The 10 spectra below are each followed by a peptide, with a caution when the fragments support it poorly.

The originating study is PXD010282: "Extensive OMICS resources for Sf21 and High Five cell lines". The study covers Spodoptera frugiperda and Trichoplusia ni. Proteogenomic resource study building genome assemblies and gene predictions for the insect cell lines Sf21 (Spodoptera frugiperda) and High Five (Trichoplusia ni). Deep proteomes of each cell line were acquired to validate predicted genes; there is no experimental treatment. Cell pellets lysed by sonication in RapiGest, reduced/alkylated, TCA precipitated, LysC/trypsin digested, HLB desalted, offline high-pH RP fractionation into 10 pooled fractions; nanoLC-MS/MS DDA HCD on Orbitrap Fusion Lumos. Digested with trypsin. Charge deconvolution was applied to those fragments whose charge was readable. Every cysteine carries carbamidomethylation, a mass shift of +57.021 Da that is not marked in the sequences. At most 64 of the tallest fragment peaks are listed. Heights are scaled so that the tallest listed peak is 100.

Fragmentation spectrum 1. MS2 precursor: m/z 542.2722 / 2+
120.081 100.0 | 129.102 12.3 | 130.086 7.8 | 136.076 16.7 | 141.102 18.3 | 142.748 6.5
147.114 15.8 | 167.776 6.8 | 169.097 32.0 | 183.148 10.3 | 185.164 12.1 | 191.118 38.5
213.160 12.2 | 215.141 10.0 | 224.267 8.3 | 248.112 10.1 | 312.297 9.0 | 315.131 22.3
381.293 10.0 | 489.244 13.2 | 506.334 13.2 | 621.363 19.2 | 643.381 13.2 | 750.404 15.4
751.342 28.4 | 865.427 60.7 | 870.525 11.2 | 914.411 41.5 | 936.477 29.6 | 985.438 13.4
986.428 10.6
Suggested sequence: unknown

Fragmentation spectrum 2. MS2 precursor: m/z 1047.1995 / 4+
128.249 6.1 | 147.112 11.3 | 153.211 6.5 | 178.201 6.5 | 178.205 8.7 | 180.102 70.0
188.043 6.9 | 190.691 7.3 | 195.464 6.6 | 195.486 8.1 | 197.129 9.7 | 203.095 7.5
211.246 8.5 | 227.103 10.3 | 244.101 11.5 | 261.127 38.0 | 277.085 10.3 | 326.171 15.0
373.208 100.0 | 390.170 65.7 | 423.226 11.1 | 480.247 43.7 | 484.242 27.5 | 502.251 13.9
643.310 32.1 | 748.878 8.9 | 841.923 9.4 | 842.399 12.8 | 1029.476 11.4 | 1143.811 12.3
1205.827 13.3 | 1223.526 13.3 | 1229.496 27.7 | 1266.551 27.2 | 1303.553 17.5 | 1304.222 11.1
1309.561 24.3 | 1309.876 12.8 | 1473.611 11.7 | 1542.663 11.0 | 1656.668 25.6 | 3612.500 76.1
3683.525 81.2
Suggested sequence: LM[Oxidation]ELANAESQHADMDQDKDDDDADYYRQEVGVEPEK - 90%
Chemical formula: C172H261N47O71S2; Backbone bonds with an ion: 11 of 35; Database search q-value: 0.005; Protein match: Protein Peter pan (LOC113493408, A0A7E5VFW1)
Peak annotations:
128.249 6.1 <unknown> | 147.112 11.3 <y1> | 153.211 6.5 <unknown> | 178.201 6.5 <unknown> | 178.205 8.7 <unknown> | 180.102 70.0 <unknown>
188.043 6.9 <unknown> | 190.691 7.3 <unknown> | 195.464 6.6 <unknown> | 195.486 8.1 <unknown> | 197.129 9.7 <b2-CH4SO> | 203.095 7.5 <unknown>
211.246 8.5 <unknown> | 227.103 10.3 <int(EP)> | 244.101 11.5 <unknown> | 261.127 38.0 <b2> | 277.085 10.3 <int(M[Oxidation]E)> | 326.171 15.0 <b3-CH4SO>
373.208 100.0 <y3> | 390.170 65.7 <b3> | 423.226 11.1 <unknown> | 480.247 43.7 <unknown> | 484.242 27.5 <y4-H2O> | 502.251 13.9 <y4>
643.310 32.1 <unknown> | 748.878 8.9 <y12++> | 841.923 9.4 <unknown> | 842.399 12.8 <unknown> | 1029.476 11.4 <unknown> | 1143.811 12.3 <b29+++>
1205.827 13.3 <unknown> | 1223.526 13.3 <b11-NH3> | 1229.496 27.7 <unknown> | 1266.551 27.2 <unknown> | 1303.553 17.5 <unknown> | 1304.222 11.1 <b34+++>
1309.561 24.3 <unknown> | 1309.876 12.8 <unknown> | 1473.611 11.7 <y25++> | 1542.663 11.0 <unknown> | 1656.668 25.6 <unknown> | 3612.500 76.1 <y31>
3683.525 81.2 <y32>

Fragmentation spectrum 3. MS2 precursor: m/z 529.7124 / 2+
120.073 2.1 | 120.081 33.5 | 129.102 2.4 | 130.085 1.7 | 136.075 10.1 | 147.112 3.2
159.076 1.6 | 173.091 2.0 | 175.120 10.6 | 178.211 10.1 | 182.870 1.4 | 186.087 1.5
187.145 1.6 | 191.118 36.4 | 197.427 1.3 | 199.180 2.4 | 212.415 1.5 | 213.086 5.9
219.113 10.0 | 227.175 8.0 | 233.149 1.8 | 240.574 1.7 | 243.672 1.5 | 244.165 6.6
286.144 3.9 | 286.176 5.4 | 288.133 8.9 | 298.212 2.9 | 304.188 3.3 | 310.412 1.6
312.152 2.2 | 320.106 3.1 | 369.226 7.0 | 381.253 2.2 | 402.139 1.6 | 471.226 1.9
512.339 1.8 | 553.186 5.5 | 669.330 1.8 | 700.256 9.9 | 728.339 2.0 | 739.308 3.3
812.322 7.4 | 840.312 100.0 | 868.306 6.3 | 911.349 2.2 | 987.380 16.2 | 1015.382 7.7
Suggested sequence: unidentified

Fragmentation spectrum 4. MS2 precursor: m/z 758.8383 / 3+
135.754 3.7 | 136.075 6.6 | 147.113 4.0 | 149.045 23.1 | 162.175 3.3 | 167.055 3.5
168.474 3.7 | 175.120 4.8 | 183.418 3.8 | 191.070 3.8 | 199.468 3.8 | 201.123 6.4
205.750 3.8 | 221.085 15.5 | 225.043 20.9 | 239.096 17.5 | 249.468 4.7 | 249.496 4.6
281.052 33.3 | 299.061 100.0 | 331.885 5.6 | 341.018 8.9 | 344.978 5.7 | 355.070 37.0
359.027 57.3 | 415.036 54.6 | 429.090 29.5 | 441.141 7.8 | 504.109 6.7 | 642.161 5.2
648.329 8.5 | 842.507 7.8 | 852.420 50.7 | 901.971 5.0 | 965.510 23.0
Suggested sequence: no confident match

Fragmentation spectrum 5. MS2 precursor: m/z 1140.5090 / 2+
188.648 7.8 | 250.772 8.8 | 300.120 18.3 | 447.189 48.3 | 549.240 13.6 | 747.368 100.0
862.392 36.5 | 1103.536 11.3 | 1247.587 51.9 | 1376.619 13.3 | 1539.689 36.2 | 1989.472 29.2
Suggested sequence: SPDGSSCDVKPPHQQSWDPR - 60%
Peak annotations:
188.648 7.8 <unknown> | 250.772 8.8 <unknown> | 300.120 18.3 <b3> | 447.189 48.3 <unknown> | 549.240 13.6 <unknown> | 747.368 100.0 <unknown>
862.392 36.5 <unknown> | 1103.536 11.3 <unknown> | 1247.587 51.9 <y10> | 1376.619 13.3 <unknown> | 1539.689 36.2 <unknown> | 1989.472 29.2 <unknown>

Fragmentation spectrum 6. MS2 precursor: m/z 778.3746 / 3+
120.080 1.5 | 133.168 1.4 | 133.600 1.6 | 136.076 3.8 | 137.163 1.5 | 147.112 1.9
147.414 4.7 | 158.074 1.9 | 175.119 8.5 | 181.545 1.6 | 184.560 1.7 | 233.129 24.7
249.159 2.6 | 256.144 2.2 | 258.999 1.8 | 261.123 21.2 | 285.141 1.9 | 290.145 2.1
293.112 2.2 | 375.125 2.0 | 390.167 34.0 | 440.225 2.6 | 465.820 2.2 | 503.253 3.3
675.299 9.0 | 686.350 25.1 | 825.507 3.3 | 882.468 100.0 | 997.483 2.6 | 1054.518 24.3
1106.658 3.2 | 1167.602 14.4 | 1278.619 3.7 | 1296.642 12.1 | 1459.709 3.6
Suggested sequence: YTWTIFQNIEYAGEQDQVK - 40%
Peak annotations:
120.080 1.5 <immonium F> | 133.168 1.4 <unknown> | 133.600 1.6 <unknown> | 136.076 3.8 <immonium Y> | 137.163 1.5 <unknown> | 147.112 1.9 <y1>
147.414 4.7 <unknown> | 158.074 1.9 <unknown> | 175.119 8.5 <unknown> | 181.545 1.6 <unknown> | 184.560 1.7 <unknown> | 233.129 24.7 <unknown>
249.159 2.6 <unknown> | 256.144 2.2 <unknown> | 258.999 1.8 <unknown> | 261.123 21.2 <unknown> | 285.141 1.9 <unknown> | 290.145 2.1 <unknown>
293.112 2.2 <unknown> | 375.125 2.0 <unknown> | 390.167 34.0 <unknown> | 440.225 2.6 <unknown> | 465.820 2.2 <unknown> | 503.253 3.3 <unknown>
675.299 9.0 <unknown> | 686.350 25.1 <unknown> | 825.507 3.3 <unknown> | 882.468 100.0 <unknown> | 997.483 2.6 <unknown> | 1054.518 24.3 <b8>
1106.658 3.2 <unknown> | 1167.602 14.4 <b9> | 1278.619 3.7 <b10-H2O> | 1296.642 12.1 <b10> | 1459.709 3.6 <b11>

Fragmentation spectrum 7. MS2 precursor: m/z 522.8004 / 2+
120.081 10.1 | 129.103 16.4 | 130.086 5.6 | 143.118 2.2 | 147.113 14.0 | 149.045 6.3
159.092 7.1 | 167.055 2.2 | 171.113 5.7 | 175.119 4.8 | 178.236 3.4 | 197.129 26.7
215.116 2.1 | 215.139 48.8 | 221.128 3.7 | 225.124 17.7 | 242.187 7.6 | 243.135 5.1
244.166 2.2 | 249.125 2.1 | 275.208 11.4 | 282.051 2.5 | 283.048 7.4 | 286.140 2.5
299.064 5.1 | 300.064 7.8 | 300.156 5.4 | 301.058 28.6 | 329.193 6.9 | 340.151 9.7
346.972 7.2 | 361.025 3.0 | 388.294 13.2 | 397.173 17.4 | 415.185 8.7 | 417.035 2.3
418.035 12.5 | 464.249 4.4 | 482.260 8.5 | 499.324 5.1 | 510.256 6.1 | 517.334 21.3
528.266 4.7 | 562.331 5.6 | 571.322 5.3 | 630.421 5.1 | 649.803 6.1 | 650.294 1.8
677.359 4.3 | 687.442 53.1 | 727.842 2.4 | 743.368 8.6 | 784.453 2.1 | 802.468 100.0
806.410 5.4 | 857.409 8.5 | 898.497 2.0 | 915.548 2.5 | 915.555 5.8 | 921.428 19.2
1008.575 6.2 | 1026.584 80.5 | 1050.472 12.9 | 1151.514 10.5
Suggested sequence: ELDGLELKK - 99%
Chemical formula: C46H81N11O16; Backbone bonds with an ion: 8 of 8; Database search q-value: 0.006; Protein match: ATP-dependent RNA helicase (LOC113494392, A0A7E5VJX9)
Peak annotations:
120.081 10.1 <unknown> | 129.103 16.4 <y1-H2O> | 130.086 5.6 <y1-NH3> | 143.118 2.2 <int(GL-CO)> | 147.113 14.0 <y1> | 149.045 6.3 <unknown>
159.092 7.1 <unknown> | 167.055 2.2 <unknown> | 171.113 5.7 <int(GL)> | 175.119 4.8 <unknown> | 178.236 3.4 <unknown> | 197.129 26.7 <unknown>
215.116 2.1 <unknown> | 215.139 48.8 <a2> | 221.128 3.7 <unknown> | 225.124 17.7 <b2-H2O> | 242.187 7.6 <int(LK)> | 243.135 5.1 <b2>
244.166 2.2 <unknown> | 249.125 2.1 <unknown> | 275.208 11.4 <y2> | 282.051 2.5 <unknown> | 283.048 7.4 <unknown> | 286.140 2.5 <int(LDG)>
299.064 5.1 <unknown> | 300.064 7.8 <unknown> | 300.156 5.4 <int(GLE)> | 301.058 28.6 <unknown> | 329.193 6.9 <unknown> | 340.151 9.7 <b3-H2O>
346.972 7.2 <unknown> | 361.025 3.0 <unknown> | 388.294 13.2 <y3> | 397.173 17.4 <b4-H2O> | 415.185 8.7 <b4> | 417.035 2.3 <unknown>
418.035 12.5 <unknown> | 464.249 4.4 <unknown> | 482.260 8.5 <unknown> | 499.324 5.1 <y4-H2O> | 510.256 6.1 <b5-H2O> | 517.334 21.3 <y4>
528.266 4.7 <b5> | 562.331 5.6 <unknown> | 571.322 5.3 <unknown> | 630.421 5.1 <y5> | 649.803 6.1 <unknown> | 650.294 1.8 <unknown>
677.359 4.3 <unknown> | 687.442 53.1 <y6> | 727.842 2.4 <unknown> | 743.368 8.6 <unknown> | 784.453 2.1 <y7-H2O> | 802.468 100.0 <y7>
806.410 5.4 <unknown> | 857.409 8.5 <unknown> | 898.497 2.0 <b8> | 915.548 2.5 <y8> | 915.555 5.8 <unknown> | 921.428 19.2 <unknown>
1008.575 6.2 <unknown> | 1026.584 80.5 <unknown> | 1050.472 12.9 <unknown> | 1151.514 10.5 <unknown>

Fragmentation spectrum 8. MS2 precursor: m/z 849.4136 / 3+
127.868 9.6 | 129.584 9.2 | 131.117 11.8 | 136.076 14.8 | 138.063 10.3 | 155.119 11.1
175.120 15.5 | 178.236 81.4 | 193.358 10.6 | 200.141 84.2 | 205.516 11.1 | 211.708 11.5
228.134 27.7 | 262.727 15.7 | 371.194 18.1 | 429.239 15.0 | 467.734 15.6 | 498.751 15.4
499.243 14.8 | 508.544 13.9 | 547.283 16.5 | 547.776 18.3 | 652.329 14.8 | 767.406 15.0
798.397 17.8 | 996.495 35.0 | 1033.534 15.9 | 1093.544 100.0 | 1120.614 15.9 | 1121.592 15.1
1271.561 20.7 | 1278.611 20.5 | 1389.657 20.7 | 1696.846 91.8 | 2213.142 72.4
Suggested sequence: AGIEHAKRCAAAGCPTTATTM[Oxidation]QVK - 60%
Peak annotations:
127.868 9.6 <unknown> | 129.584 9.2 <unknown> | 131.117 11.8 <unknown> | 136.076 14.8 <unknown> | 138.063 10.3 <unknown> | 155.119 11.1 <unknown>
175.120 15.5 <unknown> | 178.236 81.4 <unknown> | 193.358 10.6 <unknown> | 200.141 84.2 <unknown> | 205.516 11.1 <unknown> | 211.708 11.5 <unknown>
228.134 27.7 <unknown> | 262.727 15.7 <unknown> | 371.194 18.1 <b4> | 429.239 15.0 <unknown> | 467.734 15.6 <unknown> | 498.751 15.4 <y9++>
499.243 14.8 <unknown> | 508.544 13.9 <unknown> | 547.283 16.5 <y10++> | 547.776 18.3 <b10++> | 652.329 14.8 <unknown> | 767.406 15.0 <unknown>
798.397 17.8 <unknown> | 996.495 35.0 <y9> | 1033.534 15.9 <unknown> | 1093.544 100.0 <y10> | 1120.614 15.9 <unknown> | 1121.592 15.1 <unknown>
1271.561 20.7 <unknown> | 1278.611 20.5 <unknown> | 1389.657 20.7 <unknown> | 1696.846 91.8 <unknown> | 2213.142 72.4 <unknown>

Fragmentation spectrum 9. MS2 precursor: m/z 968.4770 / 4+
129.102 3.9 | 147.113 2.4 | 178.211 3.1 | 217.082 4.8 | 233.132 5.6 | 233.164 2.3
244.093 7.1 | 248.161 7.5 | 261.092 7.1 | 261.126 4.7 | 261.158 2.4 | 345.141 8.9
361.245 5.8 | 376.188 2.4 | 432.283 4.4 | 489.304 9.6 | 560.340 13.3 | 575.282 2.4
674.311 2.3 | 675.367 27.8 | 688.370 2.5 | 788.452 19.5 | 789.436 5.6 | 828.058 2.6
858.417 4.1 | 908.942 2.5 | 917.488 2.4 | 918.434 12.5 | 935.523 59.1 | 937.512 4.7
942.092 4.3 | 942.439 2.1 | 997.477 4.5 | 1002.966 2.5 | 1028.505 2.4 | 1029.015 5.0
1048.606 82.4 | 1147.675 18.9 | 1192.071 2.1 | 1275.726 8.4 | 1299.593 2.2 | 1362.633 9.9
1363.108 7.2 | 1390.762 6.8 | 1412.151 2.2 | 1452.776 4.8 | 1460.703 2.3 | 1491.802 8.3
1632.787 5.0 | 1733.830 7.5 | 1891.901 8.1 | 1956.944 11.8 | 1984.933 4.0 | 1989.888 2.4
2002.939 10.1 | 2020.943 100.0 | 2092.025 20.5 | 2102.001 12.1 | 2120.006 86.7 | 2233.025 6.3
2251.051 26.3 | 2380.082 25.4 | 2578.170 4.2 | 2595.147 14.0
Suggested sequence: M[Oxidation]LGVKDEEKPESTTATTGEVMETDQVIFLDAGALTK - 99%
Chemical formula: C165H272N40O62S2; Backbone bonds with an ion: 23 of 35; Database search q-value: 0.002; Protein match: Protein LLP homolog (LOC113508919, A0A7E5X3U0)
Peak annotations:
129.102 3.9 <y1-H2O> | 147.113 2.4 <y1> | 178.211 3.1 <unknown> | 217.082 4.8 <int(ES)> | 233.132 5.6 <a2> | 233.164 2.3 <int(IF-CO)>
244.093 7.1 <int(DQ)> | 248.161 7.5 <y2> | 261.092 7.1 <int(ME)> | 261.126 4.7 <b2> | 261.158 2.4 <int(IF)> | 345.141 8.9 <int(TDQ)>
361.245 5.8 <y3> | 376.188 2.4 <int(FLD)> | 432.283 4.4 <y4> | 489.304 9.6 <y5> | 560.340 13.3 <y6> | 575.282 2.4 <unknown>
674.311 2.3 <b19+++> | 675.367 27.8 <y7> | 688.370 2.5 <unknown> | 788.452 19.5 <y8> | 789.436 5.6 <unknown> | 828.058 2.6 <unknown>
858.417 4.1 <b16-H2O++> | 908.942 2.5 <b17-H2O++> | 917.488 2.4 <unknown> | 918.434 12.5 <b8> | 935.523 59.1 <y9> | 937.512 4.7 <unknown>
942.092 4.3 <unknown> | 942.439 2.1 <unknown> | 997.477 4.5 <unknown> | 1002.966 2.5 <unknown> | 1028.505 2.4 <unknown> | 1029.015 5.0 <unknown>
1048.606 82.4 <y10> | 1147.675 18.9 <y11> | 1192.071 2.1 <unknown> | 1275.726 8.4 <y12> | 1299.593 2.2 <unknown> | 1362.633 9.9 <b25++>
1363.108 7.2 <unknown> | 1390.762 6.8 <y13> | 1412.151 2.2 <b26++> | 1452.776 4.8 <unknown> | 1460.703 2.3 <b13> | 1491.802 8.3 <y14>
1632.787 5.0 <b15> | 1733.830 7.5 <b16> | 1891.901 8.1 <b18> | 1956.944 11.8 <b19-CH4SO> | 1984.933 4.0 <unknown> | 1989.888 2.4 <unknown>
2002.939 10.1 <b19-H2O> | 2020.943 100.0 <b19> | 2092.025 20.5 <a20> | 2102.001 12.1 <b20-H2O> | 2120.006 86.7 <b20> | 2233.025 6.3 <b21-H2O>
2251.051 26.3 <b21> | 2380.082 25.4 <b22> | 2578.170 4.2 <b24-H2O> | 2595.147 14.0 <unknown>

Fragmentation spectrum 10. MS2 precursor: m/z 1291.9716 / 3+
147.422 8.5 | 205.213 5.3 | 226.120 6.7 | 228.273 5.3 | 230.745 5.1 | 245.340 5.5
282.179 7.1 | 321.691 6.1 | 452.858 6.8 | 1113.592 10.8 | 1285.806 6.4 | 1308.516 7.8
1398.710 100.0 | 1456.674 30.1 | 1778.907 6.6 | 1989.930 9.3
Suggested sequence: VGNGPVDTREESNTPQETPSPLAVPSTPDLEVQTSPK - 60%
Peak annotations:
147.422 8.5 <unknown> | 205.213 5.3 <unknown> | 226.120 6.7 <int(PQ)> | 228.273 5.3 <unknown> | 230.745 5.1 <unknown> | 245.340 5.5 <unknown>
282.179 7.1 <int(PLA)> | 321.691 6.1 <unknown> | 452.858 6.8 <unknown> | 1113.592 10.8 <y10> | 1285.806 6.4 <unknown> | 1308.516 7.8 <unknown>
1398.710 100.0 <y13> | 1456.674 30.1 <b14> | 1778.907 6.6 <unknown> | 1989.930 9.3 <unknown>